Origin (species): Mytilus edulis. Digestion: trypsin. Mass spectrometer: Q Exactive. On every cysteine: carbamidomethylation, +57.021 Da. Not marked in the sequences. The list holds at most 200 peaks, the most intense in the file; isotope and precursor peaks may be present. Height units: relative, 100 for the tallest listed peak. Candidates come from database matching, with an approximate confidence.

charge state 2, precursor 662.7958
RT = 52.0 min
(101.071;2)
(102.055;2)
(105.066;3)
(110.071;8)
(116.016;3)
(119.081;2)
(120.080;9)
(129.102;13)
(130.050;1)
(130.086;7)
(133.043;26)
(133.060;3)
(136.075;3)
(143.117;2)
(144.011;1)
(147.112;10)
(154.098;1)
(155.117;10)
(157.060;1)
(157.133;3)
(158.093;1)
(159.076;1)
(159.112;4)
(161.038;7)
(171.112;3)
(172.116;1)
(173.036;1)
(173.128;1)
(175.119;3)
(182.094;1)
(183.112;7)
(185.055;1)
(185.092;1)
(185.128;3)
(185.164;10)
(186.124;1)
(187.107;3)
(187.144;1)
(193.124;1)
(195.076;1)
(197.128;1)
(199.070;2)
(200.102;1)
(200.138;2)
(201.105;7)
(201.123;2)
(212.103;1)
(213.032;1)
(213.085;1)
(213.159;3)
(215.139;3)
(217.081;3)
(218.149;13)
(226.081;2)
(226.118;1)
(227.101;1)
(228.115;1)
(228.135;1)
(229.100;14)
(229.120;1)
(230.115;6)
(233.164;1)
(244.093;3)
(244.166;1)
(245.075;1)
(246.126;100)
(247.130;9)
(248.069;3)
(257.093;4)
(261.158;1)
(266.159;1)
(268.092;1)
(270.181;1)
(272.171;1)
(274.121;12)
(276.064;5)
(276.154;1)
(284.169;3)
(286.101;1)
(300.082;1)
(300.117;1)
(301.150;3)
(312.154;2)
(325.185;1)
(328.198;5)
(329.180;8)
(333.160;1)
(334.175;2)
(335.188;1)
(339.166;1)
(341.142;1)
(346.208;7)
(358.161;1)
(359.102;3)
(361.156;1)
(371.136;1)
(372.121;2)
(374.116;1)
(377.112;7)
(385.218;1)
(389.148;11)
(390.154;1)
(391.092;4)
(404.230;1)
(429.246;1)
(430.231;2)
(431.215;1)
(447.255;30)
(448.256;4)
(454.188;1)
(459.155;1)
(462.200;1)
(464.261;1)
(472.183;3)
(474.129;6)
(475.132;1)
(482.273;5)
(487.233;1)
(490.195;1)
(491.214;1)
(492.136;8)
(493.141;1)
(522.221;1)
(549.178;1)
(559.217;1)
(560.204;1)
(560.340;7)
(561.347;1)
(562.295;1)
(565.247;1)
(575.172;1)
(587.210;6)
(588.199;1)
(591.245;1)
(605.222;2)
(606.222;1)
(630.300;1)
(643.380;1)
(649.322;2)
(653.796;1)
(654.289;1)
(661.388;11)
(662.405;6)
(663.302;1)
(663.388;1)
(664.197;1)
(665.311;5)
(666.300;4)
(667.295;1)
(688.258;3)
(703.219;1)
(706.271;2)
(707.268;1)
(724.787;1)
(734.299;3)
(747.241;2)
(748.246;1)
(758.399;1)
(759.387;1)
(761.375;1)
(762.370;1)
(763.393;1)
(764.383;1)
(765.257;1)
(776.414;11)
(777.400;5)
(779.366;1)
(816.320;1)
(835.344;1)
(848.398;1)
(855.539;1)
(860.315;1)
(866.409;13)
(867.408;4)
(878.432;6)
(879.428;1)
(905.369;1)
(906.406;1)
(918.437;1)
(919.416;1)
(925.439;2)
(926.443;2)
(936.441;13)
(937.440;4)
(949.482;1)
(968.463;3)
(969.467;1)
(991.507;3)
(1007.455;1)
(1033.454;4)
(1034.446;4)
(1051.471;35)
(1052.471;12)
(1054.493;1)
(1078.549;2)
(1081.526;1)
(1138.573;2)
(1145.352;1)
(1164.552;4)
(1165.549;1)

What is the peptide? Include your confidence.
CLDCDTITQAK (prob. 99%)

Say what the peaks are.
* 101.071 = Imm-Q
* 129.102 = y1-H2O
* 130.086 = y1-NH3
* 133.043 = a1
* 147.112 = y1
* 187.144 = int(TI-CO)
* 197.128 = int(TI-H2O)
* 199.070 = int(DT-H2O)
* 200.102 = int(QA)
* 200.138 = y2-H2O
* 201.123 = y2-NH3
* 212.103 = int(TQ-H2O)
* 215.139 = int(TI)
* 217.081 = int(DT)
* 218.149 = y2
* 229.120 = int(LD)
* 230.115 = int(TQ)
* 246.126 = a2
* 247.130 = a2 13C
* 248.069 = int(DC-CO)
* 274.121 = b2
* 276.064 = int(DC)
* 301.150 = int(TQA)
* 328.198 = y3-H2O
* 329.180 = y3-NH3
* 346.208 = y3
* 359.102 = int(CDT-H2O)
* 361.156 = a3
* 371.136 = b3-H2O
* 377.112 = int(CDT)
* 389.148 = b3
* 390.154 = b3 13C
* 391.092 = int(DCD)
* 429.246 = y4-H2O
* 430.231 = y4-NH3
* 431.215 = int(DTIT)
* 447.255 = y4
* 448.256 = y4 13C
* 490.195 = int(CDTI)
* 492.136 = int(DCDT)
* 493.141 = int(DCDT) 13C
* 549.178 = b4
* 560.340 = y5
* 561.347 = y5 13C
* 643.380 = y6-H2O
* 653.796 = precursor-H2O(2+)
* 654.289 = precursor-NH3(2+)
* 747.241 = b6-H2O
* 748.246 = b6-H2O 13C
* 758.399 = y7-H2O
* 759.387 = y7-NH3
* 765.257 = b6
* 776.414 = y7
* 918.437 = y8-H2O
* 919.416 = y8-NH3
* 936.441 = y8
* 937.440 = y8 13C
* 1033.454 = y9-H2O
* 1051.471 = y9
* 1052.471 = y9 13C
* 1164.552 = y10
* 1165.549 = y10 13C

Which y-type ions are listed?
y1, y2, y3, y4, y5, y7, y8, y9 and y10.

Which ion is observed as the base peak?
What appears at m/z 246.126 is a2, namely the first 2 residues (CL), charge 1+, minus CO.

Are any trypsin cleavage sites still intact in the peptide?
None.